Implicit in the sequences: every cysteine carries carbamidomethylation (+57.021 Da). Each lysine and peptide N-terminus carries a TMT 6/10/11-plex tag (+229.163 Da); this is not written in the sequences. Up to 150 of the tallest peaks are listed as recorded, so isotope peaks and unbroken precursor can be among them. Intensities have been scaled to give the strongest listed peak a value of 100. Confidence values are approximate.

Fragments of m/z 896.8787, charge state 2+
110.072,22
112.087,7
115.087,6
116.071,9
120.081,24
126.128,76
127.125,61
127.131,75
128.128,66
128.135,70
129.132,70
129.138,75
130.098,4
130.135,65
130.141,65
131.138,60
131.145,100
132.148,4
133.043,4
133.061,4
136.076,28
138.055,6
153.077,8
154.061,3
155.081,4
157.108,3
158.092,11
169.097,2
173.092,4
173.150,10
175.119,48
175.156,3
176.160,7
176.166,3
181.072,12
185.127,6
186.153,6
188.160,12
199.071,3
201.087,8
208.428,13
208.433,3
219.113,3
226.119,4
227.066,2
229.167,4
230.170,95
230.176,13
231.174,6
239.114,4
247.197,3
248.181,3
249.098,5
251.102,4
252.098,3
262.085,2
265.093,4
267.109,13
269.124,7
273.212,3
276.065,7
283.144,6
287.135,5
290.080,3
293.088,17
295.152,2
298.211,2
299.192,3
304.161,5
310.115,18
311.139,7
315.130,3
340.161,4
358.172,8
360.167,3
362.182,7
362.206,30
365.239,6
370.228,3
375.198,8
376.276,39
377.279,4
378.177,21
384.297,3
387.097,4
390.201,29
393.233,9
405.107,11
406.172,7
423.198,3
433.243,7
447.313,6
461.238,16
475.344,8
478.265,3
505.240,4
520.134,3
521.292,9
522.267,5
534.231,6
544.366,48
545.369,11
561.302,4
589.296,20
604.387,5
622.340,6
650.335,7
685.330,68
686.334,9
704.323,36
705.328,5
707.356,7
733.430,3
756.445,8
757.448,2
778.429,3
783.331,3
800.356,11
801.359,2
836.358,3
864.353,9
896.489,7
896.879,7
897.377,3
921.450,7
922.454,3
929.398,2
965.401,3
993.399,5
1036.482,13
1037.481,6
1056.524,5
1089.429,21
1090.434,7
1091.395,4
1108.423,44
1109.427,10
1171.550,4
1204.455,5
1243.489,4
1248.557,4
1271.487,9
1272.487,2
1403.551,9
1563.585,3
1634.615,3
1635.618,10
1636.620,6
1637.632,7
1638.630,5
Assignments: 175.12: y1; 304.16: y2; 375.20: y3; 522.27: y4; 685.33: y5; 800.36: y6; 929.40: y7; 1089.43: y8; 1204.46: y9; 1403.55: y11; 390.20: b1; 461.24: b2; 589.30: b3; 704.32: b4; 864.35: b5; 993.40: b6; 1108.42: b7; 1271.49: b8; 157.11: y1-H2O; 158.09: y1-NH3; 287.14: y2-NH3; 358.17: y3-NH3; 505.24: y4-NH3; 783.33: y6-NH3; 1091.40: b7-NH3; 362.21: a1; 433.24: a2; 561.30: a3; 836.36: a5; 965.40: a6; 1243.49: a8; 896.88: parent 2+; 173.09: internal AE-CO; 201.09: internal AE; 219.11: internal FA; 262.09: internal CE-CO; 276.07: internal DC; 283.14: internal YF-CO; 290.08: internal CE; 311.14: internal YF; 315.13: internal AQD; 387.10: internal DCE-H2O; 405.11: internal DCE; 520.13: internal DCED; 112.09: R-NH3 immonium; 120.08: F immonium; 133.04: C(cam) immonium; 136.08: Y immonium; 230.17: tag ion; 126.13: tag reporter; 127.13: tag reporter; 127.13: tag reporter; 128.13: tag reporter; 128.14: tag reporter; 129.13: tag reporter; 129.14: tag reporter; 130.14: tag reporter; 130.14: tag reporter; 131.14: tag reporter; 131.15: tag reporter; 132.15: tag reporter isotope; 231.17: tag ion isotope; 686.33: y5 isotope; 705.33: b4 isotope; 801.36: y6 isotope; 897.38: parent 2+ isotope; 1090.43: y8 isotope; 1109.43: b7 isotope; 1272.49: b8 isotope
Candidates: {"CAQDCEDYFAER": 0.99}
Calculated monoisotopic mass: 1791.7395 Da | Cleavages seen: 11 of 11 | Protein match: Annexin A13 (ANXA13, P27216) | Residues: 242-253 | Organism: Homo sapiens | Precursor neutral mass: 1791.743 Da | Order not fixed by the main ion series: none

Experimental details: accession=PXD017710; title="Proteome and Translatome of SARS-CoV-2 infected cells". The specimen is from Homo sapiens. Conditions of this sample: run type: fraction series; material: cells; fraction: 1. Digestion: trypsin. The instrument was Q Exactive HF, and the fragmentation method was HCD.